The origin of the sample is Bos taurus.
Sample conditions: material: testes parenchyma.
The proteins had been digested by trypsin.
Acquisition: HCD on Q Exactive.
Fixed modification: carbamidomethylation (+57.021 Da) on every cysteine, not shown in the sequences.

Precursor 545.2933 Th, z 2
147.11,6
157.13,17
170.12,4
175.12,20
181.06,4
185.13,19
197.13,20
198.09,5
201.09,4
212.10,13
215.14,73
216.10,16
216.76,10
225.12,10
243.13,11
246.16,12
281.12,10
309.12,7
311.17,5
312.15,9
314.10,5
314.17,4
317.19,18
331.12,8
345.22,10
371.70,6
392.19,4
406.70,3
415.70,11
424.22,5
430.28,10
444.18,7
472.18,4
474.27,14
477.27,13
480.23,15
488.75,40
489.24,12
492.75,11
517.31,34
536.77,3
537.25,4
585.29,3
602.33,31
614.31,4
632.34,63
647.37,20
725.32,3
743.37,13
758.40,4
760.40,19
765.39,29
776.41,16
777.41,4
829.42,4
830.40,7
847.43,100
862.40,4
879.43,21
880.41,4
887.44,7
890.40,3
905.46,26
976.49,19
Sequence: LAEEGLGTTAK (high, 99%)
PTMs: none; Theoretical neutral mass: 1088.5714 Da; Mass error: +0.6 ppm; Cleavages seen: 6 of 10
Marked peaks:
147.11	y1
157.13	a2
185.13	b2
314.17	b3
477.27	y5
480.23	y10-NH3²⁺
488.75	y10²⁺
647.37	y7
758.40	y8-H2O
776.41	y8
887.44	y9-H2O
905.46	y9
976.49	y10